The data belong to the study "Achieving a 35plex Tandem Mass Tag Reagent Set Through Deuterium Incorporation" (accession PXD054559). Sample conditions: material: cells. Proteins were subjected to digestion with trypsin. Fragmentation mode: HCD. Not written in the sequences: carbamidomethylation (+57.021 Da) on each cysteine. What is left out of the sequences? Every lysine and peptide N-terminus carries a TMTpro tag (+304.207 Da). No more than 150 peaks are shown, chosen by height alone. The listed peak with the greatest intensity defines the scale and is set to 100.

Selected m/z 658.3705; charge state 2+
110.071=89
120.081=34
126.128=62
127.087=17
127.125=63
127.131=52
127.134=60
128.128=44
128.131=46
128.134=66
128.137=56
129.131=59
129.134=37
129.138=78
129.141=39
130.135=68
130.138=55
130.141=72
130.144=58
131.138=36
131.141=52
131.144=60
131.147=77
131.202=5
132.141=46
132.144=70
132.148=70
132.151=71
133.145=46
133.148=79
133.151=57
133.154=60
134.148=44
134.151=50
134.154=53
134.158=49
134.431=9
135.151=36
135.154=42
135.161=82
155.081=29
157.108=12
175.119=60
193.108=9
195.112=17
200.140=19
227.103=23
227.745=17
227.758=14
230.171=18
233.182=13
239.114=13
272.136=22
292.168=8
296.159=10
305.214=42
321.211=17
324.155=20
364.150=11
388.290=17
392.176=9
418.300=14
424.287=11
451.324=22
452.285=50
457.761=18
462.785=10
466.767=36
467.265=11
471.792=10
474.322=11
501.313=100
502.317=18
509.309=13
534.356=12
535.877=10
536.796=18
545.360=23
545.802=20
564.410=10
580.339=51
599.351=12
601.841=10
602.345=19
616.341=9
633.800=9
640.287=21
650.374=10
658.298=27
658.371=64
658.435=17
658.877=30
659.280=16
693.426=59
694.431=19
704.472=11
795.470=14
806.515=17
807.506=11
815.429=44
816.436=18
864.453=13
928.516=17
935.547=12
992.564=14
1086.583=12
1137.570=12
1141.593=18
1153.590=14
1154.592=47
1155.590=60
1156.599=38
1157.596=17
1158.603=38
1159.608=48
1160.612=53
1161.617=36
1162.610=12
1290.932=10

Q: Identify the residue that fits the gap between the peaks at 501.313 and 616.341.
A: A residue mass of 115.027, that of aspartate (D), matches the observed gap of 115.028.

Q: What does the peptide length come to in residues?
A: Residues: 8.

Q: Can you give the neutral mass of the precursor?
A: In daltons, 1314.726, from (m/z − 1.00728) × 2.

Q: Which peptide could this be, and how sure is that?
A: FFTDLVNR
Confidence: near certain
Lower-ranked matches: none

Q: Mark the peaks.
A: 175.119 is y1 | 501.313 is y4 | 616.341 is y5 | 864.453 is y7 | 452.285 is b1 | 599.351 is b2 | 815.429 is b4 | 928.516 is b5 | 157.108 is y1-H2O | 272.136 is y2-NH3 | 424.287 is a1 | 658.371 is parent 2+ | 364.150 is int FTD | 120.081 is F immonium | 305.214 is tag ion | 126.128 is reporter ion | 127.125 is reporter ion | 127.131 is reporter ion | 127.134 is reporter ion | 128.128 is reporter ion | 128.131 is reporter ion | 128.134 is reporter ion | 128.137 is reporter ion | 129.131 is reporter ion | 129.134 is reporter ion | 129.138 is reporter ion | 129.141 is reporter ion | 130.135 is reporter ion | 130.138 is reporter ion | 130.141 is reporter ion | 130.144 is reporter ion | 131.138 is reporter ion | 131.141 is reporter ion | 131.144 is reporter ion | 131.147 is reporter ion | 132.141 is reporter ion | 132.144 is reporter ion | 132.148 is reporter ion | 132.151 is reporter ion | 133.145 is reporter ion | 133.148 is reporter ion | 133.151 is reporter ion | 133.154 is reporter ion | 134.148 is reporter ion | 134.151 is reporter ion | 134.154 is reporter ion | 134.158 is reporter ion | 135.151 is reporter ion | 135.154 is reporter ion | 135.161 is reporter ion | 502.317 is y4 isotope | 658.877 is parent 2+ isotope | 816.436 is b4 isotope

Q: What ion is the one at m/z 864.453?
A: The peak at m/z 864.453 is the ion y7, which here means the last 7 residues (FTDLVNR), charge 1+.

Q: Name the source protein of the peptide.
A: Zinc finger C3H1 domain-containing protein (ZFC3H1, O60293), residues 1808 to 1815.

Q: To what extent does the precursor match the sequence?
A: Error in ppm: +0.6 (calculated m/z 658.3701).